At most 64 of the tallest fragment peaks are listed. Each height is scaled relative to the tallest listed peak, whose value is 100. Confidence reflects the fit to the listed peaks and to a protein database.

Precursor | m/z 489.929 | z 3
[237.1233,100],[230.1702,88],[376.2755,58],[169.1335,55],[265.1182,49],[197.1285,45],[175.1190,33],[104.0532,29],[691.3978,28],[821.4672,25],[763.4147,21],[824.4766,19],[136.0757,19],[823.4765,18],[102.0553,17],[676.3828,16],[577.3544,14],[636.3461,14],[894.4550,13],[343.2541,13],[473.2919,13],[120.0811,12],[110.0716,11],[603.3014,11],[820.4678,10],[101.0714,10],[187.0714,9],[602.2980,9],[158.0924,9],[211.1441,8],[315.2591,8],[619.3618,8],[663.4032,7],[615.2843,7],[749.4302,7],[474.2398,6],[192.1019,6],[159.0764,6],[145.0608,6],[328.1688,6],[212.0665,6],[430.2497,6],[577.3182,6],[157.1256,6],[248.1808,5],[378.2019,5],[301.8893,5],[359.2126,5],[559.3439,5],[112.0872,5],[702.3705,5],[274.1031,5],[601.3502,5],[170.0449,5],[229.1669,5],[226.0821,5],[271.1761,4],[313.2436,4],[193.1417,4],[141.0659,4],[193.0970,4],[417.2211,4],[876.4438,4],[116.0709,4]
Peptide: TYIPVMSGENK[TMT6plex] 0.99
Chemical formula: C62[13C]4H107N14[15N]O20S
Explained intensity: 48%
Cleavages seen: 7 of 10
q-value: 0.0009
Organism: Mus musculus
Observed mass: 1466.765 Da
Order not fixed by the main ion series: T1-Y2, P4-V5, E9-N10
Assigned peaks: {"immonium E": 102.0553, "immonium M": 104.0532, "immonium Y": 136.0757, "intact tag": 230.1702, "a2": 237.1233, "b2": 265.1182, "int SGE": 274.1031, "int PVM": 328.1688, "y1": 376.2755, "b3": 378.2019, "y2-NH3": 473.2919, "y3-H2O": 601.3502, "y3": 619.3618, "y4": 676.3828, "y5": 763.4147, "y6-H2O": 876.4438, "y6": 894.4550}

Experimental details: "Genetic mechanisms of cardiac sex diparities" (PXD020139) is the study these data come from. This sample is of Mus musculus origin. Sample details: material: heart; mixed conditions: sexes and strains or genotypes in one TMT set; fraction: 3. The sample was digested using trypsin. Fragmentation: HCD; instrument: Q Exactive HF.